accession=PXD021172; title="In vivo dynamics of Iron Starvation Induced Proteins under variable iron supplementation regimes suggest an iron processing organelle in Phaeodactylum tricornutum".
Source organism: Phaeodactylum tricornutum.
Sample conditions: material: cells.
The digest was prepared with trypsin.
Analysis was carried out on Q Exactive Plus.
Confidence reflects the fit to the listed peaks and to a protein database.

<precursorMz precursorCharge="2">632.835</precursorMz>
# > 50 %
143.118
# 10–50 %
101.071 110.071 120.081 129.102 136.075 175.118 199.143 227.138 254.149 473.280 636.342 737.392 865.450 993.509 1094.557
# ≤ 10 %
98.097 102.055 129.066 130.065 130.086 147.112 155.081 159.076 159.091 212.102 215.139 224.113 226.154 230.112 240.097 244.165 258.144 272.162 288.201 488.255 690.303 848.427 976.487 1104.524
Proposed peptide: [+57.0215]-LTQQTYGQIR
Conf.: high, 85%
Not ruled out: another sequence or form (very low, 15%)
Modified residues: carbamidomethylation on the N-terminus | Monoisotopic mass: 1263.6571 Da | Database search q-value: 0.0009 | Protein match: Transketolase-like pyrimidine-binding domain-containing protein (PTTT1_LOCUS10508, A0A8J9SH34) | Species: Phaeodactylum tricornutum | Precursor neutral mass: 1263.655 Da
Labelled peaks:
| m/z | ion |
|---|---|
| 101.071 | imm Q |
| 136.075 | imm Y |
| 143.118 | a1 |
| 175.118 | y1 |
| 212.102 | int(TQ-H2O) |
| 230.112 | int(TQ) |
| 244.165 | a2 |
| 254.149 | b2-H2O |
| 272.162 | b2 |
| 288.201 | y2 |
| 473.280 | y4 |
| 488.255 | y8-H2O(2+) |
| 636.342 | y5 |
| 737.392 | y6 |
| 848.427 | y7-NH3 |
| 865.450 | y7 |
| 976.487 | y8-NH3 |
| 993.509 | y8 |
| 1094.557 | y9 |